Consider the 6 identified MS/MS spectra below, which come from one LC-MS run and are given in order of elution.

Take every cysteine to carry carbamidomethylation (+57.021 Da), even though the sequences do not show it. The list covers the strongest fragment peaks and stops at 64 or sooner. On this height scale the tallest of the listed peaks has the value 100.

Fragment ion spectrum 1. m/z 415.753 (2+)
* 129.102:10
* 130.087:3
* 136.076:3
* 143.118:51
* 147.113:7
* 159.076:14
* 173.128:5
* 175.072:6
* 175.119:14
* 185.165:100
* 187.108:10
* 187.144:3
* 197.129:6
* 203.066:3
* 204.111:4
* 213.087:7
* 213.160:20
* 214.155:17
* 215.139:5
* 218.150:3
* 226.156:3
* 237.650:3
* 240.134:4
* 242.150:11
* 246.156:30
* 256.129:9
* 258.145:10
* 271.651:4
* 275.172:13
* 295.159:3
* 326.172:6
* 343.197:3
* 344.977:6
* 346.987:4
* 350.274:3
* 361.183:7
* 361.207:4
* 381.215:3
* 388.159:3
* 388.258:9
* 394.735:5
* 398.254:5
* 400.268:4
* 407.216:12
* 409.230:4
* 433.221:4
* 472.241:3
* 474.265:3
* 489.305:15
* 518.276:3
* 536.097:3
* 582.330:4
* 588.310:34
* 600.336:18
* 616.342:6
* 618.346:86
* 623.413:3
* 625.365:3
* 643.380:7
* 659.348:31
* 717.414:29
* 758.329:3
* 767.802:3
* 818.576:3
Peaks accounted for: {"y1": 147.113, "y2": 275.172, "y3": 388.258, "y4": 489.305, "y5": 618.346, "y6": 717.414, "b2": 213.160, "y1-H2O": 129.102, "y1-NH3": 130.087, "y2-NH3": 258.145, "y5-H2O": 600.336, "a2": 185.165, "int. TL-CO": 187.144, "int. TL-H2O": 197.129, "int. LQ-CO": 214.155, "int. TL": 215.139, "int. LQ": 242.150, "int. TLQ": 343.197, "int. ETLQ": 472.241}
ID: LVETLQK
Estimated confidence: near certain
Calculated mass: 829.4909 Da
Intensity explained: 51%
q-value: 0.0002
Stretches of unproven order: none

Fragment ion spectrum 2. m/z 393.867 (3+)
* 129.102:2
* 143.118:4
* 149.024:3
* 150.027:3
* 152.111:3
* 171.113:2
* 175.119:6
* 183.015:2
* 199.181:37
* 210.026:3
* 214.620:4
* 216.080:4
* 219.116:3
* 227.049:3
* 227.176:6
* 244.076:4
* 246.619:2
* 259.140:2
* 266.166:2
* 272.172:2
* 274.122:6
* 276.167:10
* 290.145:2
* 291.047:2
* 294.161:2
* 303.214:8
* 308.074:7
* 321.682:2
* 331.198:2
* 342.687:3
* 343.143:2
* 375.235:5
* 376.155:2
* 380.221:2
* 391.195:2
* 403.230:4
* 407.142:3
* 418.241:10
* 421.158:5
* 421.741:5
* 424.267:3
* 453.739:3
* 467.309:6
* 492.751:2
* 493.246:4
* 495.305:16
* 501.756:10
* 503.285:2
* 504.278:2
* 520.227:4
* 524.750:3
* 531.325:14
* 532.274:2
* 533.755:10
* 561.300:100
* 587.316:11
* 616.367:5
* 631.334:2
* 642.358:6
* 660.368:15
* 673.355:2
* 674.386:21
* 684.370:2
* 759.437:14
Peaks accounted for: {"y2": 303.214, "y2 2+": 152.111, "y3": 418.241, "y4": 531.325, "y4 2+": 266.166, "y5": 660.368, "y6": 759.437, "y6 2+": 380.221, "y7 2+": 453.739, "y8 2+": 533.755, "b2": 274.122, "b3": 421.158, "b4": 520.227, "y1-H2O": 129.102, "y5-H2O": 642.358, "y5-H2O 2+": 321.682, "y7-CH4SO 2+": 421.741, "y8-CH4SO 2+": 501.756, "y8-H2O 2+": 524.750, "int. M(ox)VE": 376.155, "int. CM(ox)V": 407.142}
ID: LCM(ox)VEIDRK
Estimated confidence: near certain
Calculated mass: 1178.5788 Da
Intensity explained: 29%
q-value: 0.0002
Stretches of unproven order: R8-K9

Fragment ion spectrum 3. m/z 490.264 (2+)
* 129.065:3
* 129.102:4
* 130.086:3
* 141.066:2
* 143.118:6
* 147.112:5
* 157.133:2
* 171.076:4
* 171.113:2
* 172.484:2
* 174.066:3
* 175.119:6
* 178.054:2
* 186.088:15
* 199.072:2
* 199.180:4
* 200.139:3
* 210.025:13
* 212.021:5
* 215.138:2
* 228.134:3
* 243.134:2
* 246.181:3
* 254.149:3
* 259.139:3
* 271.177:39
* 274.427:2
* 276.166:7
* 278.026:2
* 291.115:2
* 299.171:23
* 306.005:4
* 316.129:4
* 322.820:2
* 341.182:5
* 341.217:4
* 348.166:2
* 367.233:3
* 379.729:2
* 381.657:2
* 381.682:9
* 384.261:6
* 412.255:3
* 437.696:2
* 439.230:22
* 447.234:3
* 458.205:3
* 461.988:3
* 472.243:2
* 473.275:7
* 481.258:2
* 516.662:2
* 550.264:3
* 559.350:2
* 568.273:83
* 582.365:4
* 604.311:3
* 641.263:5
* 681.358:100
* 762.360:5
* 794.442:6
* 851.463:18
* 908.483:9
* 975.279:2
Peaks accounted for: {"y1": 175.119, "y2": 276.166, "y3": 439.230, "y4": 568.273, "y5": 681.358, "y5 2+": 341.182, "y6": 794.442, "y7": 851.463, "y8": 908.483, "b2": 129.065, "b3": 186.088, "b4": 299.171, "b5": 412.255, "y2-NH3": 259.139, "y4-H2O": 550.264, "a4": 271.177, "a5": 384.261, "prec-H2O 2+": 481.258, "int. GL-CO": 143.118, "int. GL": 171.113, "int. IE-CO": 215.138, "int. GGL": 228.134, "int. IE": 243.134, "int. GGLI": 341.217}
ID: AGGLIEYTR
Estimated confidence: near certain
Calculated mass: 978.5134 Da
Intensity explained: 73%
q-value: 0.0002
Stretches of unproven order: none

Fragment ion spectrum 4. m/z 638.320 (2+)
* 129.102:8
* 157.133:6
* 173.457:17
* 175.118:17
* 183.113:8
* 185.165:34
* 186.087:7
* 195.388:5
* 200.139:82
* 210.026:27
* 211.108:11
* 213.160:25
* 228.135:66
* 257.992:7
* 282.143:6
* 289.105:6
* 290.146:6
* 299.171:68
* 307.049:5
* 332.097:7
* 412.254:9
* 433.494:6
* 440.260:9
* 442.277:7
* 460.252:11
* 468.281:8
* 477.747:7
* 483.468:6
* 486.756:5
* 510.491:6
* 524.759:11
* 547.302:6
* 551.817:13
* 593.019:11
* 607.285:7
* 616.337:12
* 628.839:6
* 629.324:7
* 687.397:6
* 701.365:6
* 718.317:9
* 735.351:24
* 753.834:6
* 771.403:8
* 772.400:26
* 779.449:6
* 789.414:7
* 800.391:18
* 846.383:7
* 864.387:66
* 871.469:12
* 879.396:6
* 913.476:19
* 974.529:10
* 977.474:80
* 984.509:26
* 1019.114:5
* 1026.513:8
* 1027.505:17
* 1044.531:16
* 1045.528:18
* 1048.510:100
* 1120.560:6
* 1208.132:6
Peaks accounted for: {"y1": 175.118, "y2": 290.146, "y4": 460.252, "y5": 607.285, "y6": 735.351, "y7": 864.387, "y8": 977.474, "y9": 1048.510, "y9 2+": 524.759, "b2": 228.135, "b3": 299.171, "b4": 412.254, "y6-NH3": 718.317, "y7-CH4SO": 800.391, "y7-H2O": 846.383, "y8-CH4SO": 913.476, "y9-CH4SO": 984.509, "b2-NH3": 211.108, "b3-NH3": 282.143, "a2": 200.139}
ID: NLALEQM(ox)GLDR
Estimated confidence: near certain
Calculated mass: 1274.6289 Da
Intensity explained: 59%
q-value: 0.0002
Stretches of unproven order: N1-L2, G8-L9

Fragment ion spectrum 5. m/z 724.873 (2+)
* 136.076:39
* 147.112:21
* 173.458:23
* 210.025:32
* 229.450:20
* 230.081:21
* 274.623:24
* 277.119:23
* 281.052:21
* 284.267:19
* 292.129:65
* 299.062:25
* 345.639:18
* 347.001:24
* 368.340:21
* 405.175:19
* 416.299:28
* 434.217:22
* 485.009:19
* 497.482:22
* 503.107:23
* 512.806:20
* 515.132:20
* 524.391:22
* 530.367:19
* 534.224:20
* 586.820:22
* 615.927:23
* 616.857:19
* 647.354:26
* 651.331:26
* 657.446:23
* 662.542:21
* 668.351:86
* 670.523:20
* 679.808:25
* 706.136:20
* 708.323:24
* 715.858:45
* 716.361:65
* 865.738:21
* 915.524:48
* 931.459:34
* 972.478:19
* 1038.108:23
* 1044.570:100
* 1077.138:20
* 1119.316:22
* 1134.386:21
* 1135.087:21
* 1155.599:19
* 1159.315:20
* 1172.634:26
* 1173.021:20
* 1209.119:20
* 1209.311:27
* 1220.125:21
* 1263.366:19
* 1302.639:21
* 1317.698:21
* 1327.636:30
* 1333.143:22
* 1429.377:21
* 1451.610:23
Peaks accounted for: {"y1": 147.112, "y3": 416.299, "y5": 657.446, "y7": 915.524, "y8": 1044.570, "y9": 1172.634, "y9 2+": 586.820, "y10 2+": 668.351, "b2": 277.119, "b3": 405.175, "b4": 534.224, "b10": 1302.639, "y9-NH3": 1155.599, "y10-H2O": 1317.698, "prec-NH3 2+": 716.361, "immonium Y": 136.076}
ID: (ac)-AYQEEEQLRLK
Estimated confidence: near certain
Calculated mass: 1447.7307 Da
Intensity explained: 34%
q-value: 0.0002
Stretches of unproven order: Q7-L8, R9-L10

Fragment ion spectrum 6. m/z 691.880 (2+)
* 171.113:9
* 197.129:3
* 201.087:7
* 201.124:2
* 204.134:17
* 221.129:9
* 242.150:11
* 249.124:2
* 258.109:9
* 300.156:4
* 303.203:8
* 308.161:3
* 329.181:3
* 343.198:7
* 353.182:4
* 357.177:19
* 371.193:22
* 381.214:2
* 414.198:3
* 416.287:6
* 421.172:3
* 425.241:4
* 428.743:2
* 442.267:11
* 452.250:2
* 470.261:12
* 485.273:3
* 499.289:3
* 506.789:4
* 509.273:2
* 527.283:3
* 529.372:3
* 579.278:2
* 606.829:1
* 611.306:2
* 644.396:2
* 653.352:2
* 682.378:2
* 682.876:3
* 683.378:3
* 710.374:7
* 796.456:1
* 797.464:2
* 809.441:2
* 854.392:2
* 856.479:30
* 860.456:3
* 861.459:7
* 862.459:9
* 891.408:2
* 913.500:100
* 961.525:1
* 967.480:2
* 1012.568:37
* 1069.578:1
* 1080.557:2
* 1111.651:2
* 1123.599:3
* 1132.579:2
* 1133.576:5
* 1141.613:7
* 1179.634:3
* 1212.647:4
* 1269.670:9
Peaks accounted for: {"y2": 204.134, "y3": 303.203, "y4": 416.287, "y5": 529.372, "y6": 644.396, "y8": 856.479, "y8 2+": 428.743, "y9": 913.500, "y10": 1012.568, "y10 2+": 506.789, "y11": 1141.613, "y12": 1212.647, "y12 2+": 606.829, "y13": 1269.670, "b2": 171.113, "b3": 242.150, "b4": 371.193, "b5": 470.261, "b6": 527.283, "b9": 854.392, "b10": 967.480, "b11": 1080.557, "b12": 1179.634, "y11-H2O": 1123.599, "b4-H2O": 353.182, "b5-H2O": 452.250, "b6-H2O": 509.273, "a4": 343.198, "a5": 442.267, "a6": 499.289, "prec-H2O 2+": 682.876, "int. AE": 201.087, "int. GAE": 258.109, "int. AEV": 300.156, "int. GAEV": 357.177, "int. PDDILV": 653.352, "prec-H2O 2+ isotope": 683.378}
ID: IGAEVGPDDILVGK
Estimated confidence: near certain
Calculated mass: 1381.7453 Da
Intensity explained: 81%
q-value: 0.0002
Stretches of unproven order: P7-D8, G13-K14

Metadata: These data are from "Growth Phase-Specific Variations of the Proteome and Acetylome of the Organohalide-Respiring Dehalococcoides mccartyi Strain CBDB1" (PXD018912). Sampled organism(s): Dehalococcoides mccartyi CBDB1. The proteins underwent trypsin digestion.